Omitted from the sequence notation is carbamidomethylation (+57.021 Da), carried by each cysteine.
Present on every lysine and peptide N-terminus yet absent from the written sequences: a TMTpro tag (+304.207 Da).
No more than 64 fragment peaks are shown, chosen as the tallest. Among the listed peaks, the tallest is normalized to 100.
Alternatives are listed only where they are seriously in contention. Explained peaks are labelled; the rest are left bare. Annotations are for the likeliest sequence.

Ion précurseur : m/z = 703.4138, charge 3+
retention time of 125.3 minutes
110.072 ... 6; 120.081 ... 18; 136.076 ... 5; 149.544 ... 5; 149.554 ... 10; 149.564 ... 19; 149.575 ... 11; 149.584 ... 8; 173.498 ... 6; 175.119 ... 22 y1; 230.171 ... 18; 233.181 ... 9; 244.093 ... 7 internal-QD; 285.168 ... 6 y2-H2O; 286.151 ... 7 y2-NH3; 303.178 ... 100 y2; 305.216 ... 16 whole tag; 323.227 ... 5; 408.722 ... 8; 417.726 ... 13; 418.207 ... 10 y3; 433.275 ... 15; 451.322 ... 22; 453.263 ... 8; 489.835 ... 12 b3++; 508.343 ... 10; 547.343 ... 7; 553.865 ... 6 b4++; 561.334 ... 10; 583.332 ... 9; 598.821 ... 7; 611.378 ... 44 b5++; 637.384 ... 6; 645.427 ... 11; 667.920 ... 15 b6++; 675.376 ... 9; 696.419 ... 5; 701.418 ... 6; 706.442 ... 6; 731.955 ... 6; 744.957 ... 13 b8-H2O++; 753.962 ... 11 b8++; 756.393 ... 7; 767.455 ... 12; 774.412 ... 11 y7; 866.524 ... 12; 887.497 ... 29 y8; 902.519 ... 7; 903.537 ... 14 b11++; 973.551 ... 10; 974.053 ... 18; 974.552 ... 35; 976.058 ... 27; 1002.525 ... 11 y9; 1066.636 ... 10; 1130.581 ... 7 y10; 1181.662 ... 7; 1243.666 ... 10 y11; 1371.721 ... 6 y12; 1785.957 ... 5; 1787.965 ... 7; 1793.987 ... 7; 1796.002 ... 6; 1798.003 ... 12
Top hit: KQLQDIATLADQR
Match probability: 0.99
Modified residues: only the fixed ones | Formula: C79[13C]14H160N22[15N]4O28 | Precursor mass error: -2.4 ppm | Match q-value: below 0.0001 | Source protein: Importin-7 (Ipo7, Q9EPL8) | Position in protein: 990-1002 | Protein's organism: Mus musculus | Order not shown by the fragments: A7-T8, L9-A10

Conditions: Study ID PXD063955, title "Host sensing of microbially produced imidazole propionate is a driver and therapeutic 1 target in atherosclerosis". The origin of the sample is Mus musculus. Protein digestion was performed with trypsin. The fragmentation method was HCD, and the measurements were made on Orbitrap Fusion.